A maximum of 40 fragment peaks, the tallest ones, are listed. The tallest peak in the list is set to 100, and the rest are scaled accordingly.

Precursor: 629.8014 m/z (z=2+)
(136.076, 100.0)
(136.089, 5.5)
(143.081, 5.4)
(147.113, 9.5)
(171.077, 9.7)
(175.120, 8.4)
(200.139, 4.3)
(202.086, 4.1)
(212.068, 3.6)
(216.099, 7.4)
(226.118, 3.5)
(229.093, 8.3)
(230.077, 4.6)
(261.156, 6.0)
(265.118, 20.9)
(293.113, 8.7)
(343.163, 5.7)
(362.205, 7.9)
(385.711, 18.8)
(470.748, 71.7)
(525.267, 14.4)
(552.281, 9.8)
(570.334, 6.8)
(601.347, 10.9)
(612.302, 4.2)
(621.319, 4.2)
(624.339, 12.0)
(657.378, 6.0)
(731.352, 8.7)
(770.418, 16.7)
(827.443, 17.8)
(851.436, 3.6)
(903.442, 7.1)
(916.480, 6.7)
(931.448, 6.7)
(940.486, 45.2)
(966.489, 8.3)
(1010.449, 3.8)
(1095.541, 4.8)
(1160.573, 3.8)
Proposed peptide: YEDNIVYTNK [0.99]
Modifications: none
Precursor mass error: +0.4 ppm
Share of listed intensity explained: 38%
Cleavages seen: 7 of 9
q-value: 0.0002
Order not shown by the fragments: D3-I5
Fragment assignments: 147.113: y1; 261.156: y2; 362.205: y3; 525.267: y4; 624.339: y5; 966.489: y8; 1095.541: y9; 293.113: b2; 265.118: a2; 343.163: int DNI; 136.076: immonium Y

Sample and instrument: Sample details: organism: Plasmodium falciparum; strain: NF54; extract: streptavidin pull-down of biotinylated proteins; method: nanoLC-MS/MS Orbitrap Exploris 480 DDA positive mode. Proteolytic enzyme: trypsin. Spectra were acquired by HCD fragmentation.